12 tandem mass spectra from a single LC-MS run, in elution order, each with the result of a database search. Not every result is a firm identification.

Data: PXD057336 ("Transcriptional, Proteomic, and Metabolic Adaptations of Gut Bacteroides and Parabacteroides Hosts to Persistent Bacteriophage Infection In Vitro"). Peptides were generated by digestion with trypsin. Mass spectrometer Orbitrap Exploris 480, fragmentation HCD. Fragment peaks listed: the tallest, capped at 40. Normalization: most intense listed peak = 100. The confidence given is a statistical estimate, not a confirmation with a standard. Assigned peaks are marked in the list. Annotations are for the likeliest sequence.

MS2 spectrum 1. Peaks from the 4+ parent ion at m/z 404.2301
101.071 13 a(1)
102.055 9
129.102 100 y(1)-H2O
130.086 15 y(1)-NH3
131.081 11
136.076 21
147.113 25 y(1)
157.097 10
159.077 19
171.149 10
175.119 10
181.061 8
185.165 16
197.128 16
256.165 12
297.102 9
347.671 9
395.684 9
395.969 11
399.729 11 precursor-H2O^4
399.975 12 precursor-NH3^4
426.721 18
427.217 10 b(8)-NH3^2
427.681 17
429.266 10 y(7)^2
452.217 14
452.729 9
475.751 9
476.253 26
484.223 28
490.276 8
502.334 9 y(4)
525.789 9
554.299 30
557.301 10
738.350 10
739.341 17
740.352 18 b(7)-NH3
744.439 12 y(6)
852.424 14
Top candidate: QDNTAKVINQNLKK
Confidence: 90%
Other contenders: none found
Modified residues: none
Calculated mass: 1612.8897 Da
Share of listed intensity explained: 37%
Observed mass: 1612.891 Da
Order taken from the database: Q1-V7, N9-Q10, N11-K13

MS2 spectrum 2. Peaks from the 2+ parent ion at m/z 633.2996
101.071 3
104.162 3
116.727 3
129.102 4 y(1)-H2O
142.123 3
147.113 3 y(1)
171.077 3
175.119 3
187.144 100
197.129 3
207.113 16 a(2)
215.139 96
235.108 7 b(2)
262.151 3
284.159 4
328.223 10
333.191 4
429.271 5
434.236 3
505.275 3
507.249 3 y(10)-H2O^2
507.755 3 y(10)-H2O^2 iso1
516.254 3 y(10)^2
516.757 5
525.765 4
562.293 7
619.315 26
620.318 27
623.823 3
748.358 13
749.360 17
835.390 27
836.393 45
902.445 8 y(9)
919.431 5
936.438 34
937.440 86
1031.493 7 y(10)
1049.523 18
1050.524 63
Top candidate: SFEGNYGHGLGK
Confidence: 90%
Other contenders: none found
Modified residues: none
Calculated mass: 1264.5836 Da
Share of listed intensity explained: 8%
Observed mass: 1264.585 Da
Order taken from the database: S1-F2, G4-G11

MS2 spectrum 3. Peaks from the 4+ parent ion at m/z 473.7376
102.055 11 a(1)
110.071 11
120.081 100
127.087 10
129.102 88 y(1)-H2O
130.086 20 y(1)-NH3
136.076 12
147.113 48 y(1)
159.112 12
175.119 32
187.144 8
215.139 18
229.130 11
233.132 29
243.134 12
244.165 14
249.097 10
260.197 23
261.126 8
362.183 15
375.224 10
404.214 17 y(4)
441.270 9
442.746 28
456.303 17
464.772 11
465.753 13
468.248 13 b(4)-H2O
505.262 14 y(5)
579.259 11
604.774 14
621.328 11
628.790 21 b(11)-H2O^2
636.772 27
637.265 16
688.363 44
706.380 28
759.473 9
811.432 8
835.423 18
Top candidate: EDKIADDTRTEITGAEK
Confidence: 60%
Other contenders: something else, probability 40%
Observed mass: 1890.921 Da

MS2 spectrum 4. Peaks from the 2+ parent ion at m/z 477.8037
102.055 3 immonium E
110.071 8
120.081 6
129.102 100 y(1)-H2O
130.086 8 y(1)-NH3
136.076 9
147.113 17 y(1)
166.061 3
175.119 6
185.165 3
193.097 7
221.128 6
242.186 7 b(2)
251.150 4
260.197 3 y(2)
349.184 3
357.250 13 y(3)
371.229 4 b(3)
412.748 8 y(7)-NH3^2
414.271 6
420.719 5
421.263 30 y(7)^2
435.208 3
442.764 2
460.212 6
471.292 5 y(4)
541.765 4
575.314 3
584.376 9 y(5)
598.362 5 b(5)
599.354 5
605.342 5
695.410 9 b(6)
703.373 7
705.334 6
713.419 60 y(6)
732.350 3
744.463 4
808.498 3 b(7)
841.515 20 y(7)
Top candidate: IKEINPLK
Confidence: 99%
Other contenders: none found
Modified residues: none
Calculated mass: 953.5910 Da
Share of listed intensity explained: 73%
Observed mass: 953.593 Da
Order taken from the database: none

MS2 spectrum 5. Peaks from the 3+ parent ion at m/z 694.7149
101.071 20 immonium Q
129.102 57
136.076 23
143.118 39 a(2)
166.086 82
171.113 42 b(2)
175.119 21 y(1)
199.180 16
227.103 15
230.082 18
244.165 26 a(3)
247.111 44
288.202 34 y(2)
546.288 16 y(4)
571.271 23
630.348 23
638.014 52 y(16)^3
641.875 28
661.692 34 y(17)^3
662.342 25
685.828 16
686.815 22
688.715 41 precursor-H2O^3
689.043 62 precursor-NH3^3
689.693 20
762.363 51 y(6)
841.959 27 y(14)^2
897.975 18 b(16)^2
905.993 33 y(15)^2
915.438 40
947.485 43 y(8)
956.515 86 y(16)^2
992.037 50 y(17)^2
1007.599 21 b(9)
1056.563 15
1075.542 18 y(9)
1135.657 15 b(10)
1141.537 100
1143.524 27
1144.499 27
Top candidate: VATQQRPILQGKTDEELR
Confidence: 99%
Other contenders: none found
Modified residues: none
Calculated mass: 2081.1229 Da
Share of listed intensity explained: 55%
From protein: Shikimate kinase (aroK, A0A139KTY3)
Organism: Bacteroides intestinalis
Observed mass: 2081.123 Da
Order taken from the database: Q5-L9, G11-K12, T13-D14

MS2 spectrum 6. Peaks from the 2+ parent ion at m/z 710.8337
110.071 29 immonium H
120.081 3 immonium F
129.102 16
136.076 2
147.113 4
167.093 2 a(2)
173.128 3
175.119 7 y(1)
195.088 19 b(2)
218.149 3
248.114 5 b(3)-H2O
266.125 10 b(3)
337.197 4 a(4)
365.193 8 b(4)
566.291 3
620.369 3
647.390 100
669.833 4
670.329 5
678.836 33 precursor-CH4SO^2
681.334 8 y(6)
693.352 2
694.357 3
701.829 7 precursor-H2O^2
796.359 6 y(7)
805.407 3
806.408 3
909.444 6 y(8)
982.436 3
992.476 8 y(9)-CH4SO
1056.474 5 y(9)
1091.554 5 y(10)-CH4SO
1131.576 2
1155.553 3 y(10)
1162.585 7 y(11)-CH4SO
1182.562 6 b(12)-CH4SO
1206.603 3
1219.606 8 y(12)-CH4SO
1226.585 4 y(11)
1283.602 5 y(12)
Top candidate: HGAVM(+15.99)IDNSSAFR
Confidence: 99%
Other contenders: none found
Modified residues: oxidation on M5
Calculated mass: 1419.6565 Da
Share of listed intensity explained: 55%
Observed mass: 1419.653 Da
Order taken from the database: N8-F12

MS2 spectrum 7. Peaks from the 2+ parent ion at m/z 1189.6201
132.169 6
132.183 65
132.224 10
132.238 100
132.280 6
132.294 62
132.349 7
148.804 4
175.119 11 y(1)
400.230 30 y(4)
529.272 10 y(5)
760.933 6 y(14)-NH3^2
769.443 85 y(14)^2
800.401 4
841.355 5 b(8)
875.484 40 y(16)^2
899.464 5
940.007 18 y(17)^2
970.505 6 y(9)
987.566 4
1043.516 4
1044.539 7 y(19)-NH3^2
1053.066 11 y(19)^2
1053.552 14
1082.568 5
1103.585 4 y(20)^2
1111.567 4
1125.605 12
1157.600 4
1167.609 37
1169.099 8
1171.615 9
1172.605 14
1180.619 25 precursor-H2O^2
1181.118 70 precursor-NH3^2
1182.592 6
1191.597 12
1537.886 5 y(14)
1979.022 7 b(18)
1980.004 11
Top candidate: TATPEEPDQVVIKGVREEGPAR
Confidence: 90%
Other contenders: none found
Modified residues: none
Calculated mass: 2377.2238 Da
Share of listed intensity explained: 45%
Observed mass: 2377.226 Da
Order taken from the database: T1-A2, P4-E5, P7-D8, Q9-K13, G14-E17, G19-A21

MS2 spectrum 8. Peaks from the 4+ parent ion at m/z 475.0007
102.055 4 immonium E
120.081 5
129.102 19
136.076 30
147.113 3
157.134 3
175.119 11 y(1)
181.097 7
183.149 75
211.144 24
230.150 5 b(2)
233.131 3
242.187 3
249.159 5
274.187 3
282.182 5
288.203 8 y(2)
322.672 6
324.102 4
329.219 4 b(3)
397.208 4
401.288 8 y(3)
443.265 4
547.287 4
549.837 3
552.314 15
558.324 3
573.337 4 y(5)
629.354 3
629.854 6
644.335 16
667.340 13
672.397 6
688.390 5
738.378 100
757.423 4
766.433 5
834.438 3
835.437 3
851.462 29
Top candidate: TKVPTAHIMTEDGDLIR
Confidence: 90%
Other contenders: none found
Modified residues: none
Calculated mass: 1895.9775 Da
Share of listed intensity explained: 9%
From protein: DNA-directed RNA polymerase subunit beta' (rpoC, A0A412Y7M5)
Organism: Bacteroides intestinalis
Observed mass: 1895.974 Da
Order taken from the database: T1-K2, P4-D12, G13-D14

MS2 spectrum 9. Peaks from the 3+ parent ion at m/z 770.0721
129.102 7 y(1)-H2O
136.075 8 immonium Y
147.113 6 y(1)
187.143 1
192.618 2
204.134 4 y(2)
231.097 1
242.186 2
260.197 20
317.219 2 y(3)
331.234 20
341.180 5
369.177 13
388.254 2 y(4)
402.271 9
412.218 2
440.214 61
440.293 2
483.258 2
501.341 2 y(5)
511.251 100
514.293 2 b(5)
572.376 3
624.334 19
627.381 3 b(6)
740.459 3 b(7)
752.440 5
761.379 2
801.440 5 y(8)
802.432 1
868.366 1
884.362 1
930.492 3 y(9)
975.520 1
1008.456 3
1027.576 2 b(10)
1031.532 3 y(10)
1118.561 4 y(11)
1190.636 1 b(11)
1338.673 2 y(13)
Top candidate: VTKGQILTEGYSTENGELALGK
Confidence: 99%
Other contenders: none found
Modified residues: none
Calculated mass: 2307.1958 Da
Share of listed intensity explained: 18%
From protein: DNA-directed RNA polymerase subunit beta (rpoB, A0A4Q5HJ40)
Organism: Bacteroides intestinalis
Observed mass: 2307.194 Da
Order taken from the database: V1-Q5, T8-E9, N15-E17

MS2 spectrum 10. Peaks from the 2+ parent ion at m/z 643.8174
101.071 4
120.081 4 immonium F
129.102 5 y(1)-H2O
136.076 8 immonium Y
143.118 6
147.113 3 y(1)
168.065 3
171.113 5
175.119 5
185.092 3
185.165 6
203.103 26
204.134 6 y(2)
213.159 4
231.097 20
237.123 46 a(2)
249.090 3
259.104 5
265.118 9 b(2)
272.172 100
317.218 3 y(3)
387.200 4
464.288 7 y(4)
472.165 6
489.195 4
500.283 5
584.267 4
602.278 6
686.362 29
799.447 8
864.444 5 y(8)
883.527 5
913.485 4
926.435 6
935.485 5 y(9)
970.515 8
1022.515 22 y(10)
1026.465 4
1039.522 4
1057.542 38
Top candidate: TYSADDAVFLGK
Confidence: 99%
Other contenders: none found
Modified residues: none
Calculated mass: 1285.6190 Da
Share of listed intensity explained: 27%
Observed mass: 1285.620 Da
Order taken from the database: T1-Y2, D5-V8
Probably co-isolated: TESGNIWLDPR (2+, m/z 644.32): y(1) at 175.119, b(2) at 231.097, y(2) at 272.172, y(3) at 387.200, b(5) at 489.195, y(4) at 500.283, b(6) at 602.278, y(5) at 686.362, y(6) at 799.447, y(7) at 913.485, y(8) at 970.515, y(9) at 1057.542

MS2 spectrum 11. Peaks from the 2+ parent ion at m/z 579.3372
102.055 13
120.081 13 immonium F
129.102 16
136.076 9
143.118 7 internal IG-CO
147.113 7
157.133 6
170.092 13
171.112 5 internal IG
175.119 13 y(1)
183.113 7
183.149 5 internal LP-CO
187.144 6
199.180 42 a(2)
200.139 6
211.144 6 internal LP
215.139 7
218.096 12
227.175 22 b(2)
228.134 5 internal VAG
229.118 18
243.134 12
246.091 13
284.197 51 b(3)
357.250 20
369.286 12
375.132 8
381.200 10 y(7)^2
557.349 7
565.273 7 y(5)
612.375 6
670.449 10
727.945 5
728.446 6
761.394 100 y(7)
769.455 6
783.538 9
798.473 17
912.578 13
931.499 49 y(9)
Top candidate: IIGLPVAGFDR
Confidence: 99%
Other contenders: none found
Modified residues: none
Calculated mass: 1156.6604 Da
Share of listed intensity explained: 56%
From protein: UDP-N-acetylglucosamine--N-acetylmuramyl-(pentapeptide) pyrophosphoryl-undecaprenol N-acetylglucosamine transferase (murG, A0A139KTQ4)
Organism: Bacteroides intestinalis
Observed mass: 1156.660 Da
Order taken from the database: P5-V6, A7-D10

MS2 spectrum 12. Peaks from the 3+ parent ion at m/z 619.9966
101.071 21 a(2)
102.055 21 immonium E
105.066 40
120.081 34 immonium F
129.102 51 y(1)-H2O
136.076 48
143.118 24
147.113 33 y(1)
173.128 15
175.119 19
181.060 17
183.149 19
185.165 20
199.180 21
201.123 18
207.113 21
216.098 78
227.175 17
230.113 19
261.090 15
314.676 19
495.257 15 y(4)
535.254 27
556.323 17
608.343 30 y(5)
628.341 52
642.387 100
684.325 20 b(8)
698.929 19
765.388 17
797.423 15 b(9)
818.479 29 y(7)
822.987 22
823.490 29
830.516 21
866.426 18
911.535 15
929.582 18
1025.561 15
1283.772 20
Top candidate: AGAEGGQIIENPILSNFK
Confidence: 90%
Other contenders: none found
Modified residues: none
Calculated mass: 1856.9632 Da
Share of listed intensity explained: 25%
Observed mass: 1856.968 Da
Order taken from the database: A1-I8, E10-N11, P12-I13, S15-F17